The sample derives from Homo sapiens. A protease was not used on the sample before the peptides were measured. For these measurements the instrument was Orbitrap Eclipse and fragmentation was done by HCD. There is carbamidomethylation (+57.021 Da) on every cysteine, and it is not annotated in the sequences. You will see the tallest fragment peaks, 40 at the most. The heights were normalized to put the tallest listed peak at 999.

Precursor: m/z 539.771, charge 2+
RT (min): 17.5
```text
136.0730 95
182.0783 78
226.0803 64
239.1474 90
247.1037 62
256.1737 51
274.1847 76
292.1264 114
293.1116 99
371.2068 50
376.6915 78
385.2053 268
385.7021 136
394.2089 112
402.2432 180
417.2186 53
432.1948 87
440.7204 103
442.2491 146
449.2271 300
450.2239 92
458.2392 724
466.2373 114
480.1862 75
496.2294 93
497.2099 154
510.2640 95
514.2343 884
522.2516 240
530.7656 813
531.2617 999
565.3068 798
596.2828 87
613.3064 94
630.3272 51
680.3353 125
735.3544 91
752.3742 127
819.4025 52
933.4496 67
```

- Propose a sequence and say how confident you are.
  * QNRDVRQY, 0.99

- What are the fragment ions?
  - precursor-NH3++, 531.2617
- b4, 514.2343
- precursor-H2O++, 530.7656
- y4, 565.3068
- b6++, 385.2053
- b4-NH3, 497.2099
- b6-NH3, 752.3742
- y5, 680.3353
- y2-H2O, 292.1264
- y3, 466.2373
- b7-NH3++, 440.7204
- y2-NH3, 293.1116
- imm. Y, 136.0730
- b5, 613.3064
- b4-H2O, 496.2294
- b5-NH3, 596.2828
- y1, 182.0783
- b6-NH3++, 376.6915
- y7-NH3, 933.4496
- b2-NH3, 226.0803
- y6-NH3, 819.4025
- internal VR, 256.1737